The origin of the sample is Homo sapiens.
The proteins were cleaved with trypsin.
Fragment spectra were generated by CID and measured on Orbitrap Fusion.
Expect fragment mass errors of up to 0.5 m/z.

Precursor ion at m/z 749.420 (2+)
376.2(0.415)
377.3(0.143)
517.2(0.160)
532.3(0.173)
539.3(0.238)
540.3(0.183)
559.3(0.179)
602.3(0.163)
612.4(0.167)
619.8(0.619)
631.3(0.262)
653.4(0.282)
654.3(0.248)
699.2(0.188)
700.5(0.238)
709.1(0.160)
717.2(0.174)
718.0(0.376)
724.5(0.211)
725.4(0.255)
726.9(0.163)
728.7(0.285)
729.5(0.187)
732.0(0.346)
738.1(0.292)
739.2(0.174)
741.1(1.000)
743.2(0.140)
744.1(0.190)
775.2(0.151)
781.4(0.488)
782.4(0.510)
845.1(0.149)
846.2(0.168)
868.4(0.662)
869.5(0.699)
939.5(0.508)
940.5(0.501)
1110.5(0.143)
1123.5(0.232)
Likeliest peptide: IFGAGLASGANYK[TMT6plex] - 0.99
Mods: a TMT 6/10/11-plex tag on K13 | Formula: C66[13C]4H109N16[15N]O19 | Calculated mass: 1496.8190 Da | Cleavages seen: 8 of 12 | Protein match: Ras-interacting protein 1 (RASIP1, Q5U651) | Location: 150-162 | Protein's organism: Homo sapiens | Precursor neutral mass: 1496.825 Da
Ion assignments: 376.2 y1; 377.3 y1 13C; 539.3 y2; 559.3 b6; 602.3 a7; 612.4 b7-H2O; 619.8 y11++; 653.4 y3; 724.5 y4; 781.4 y5; 868.4 y6; 939.5 y7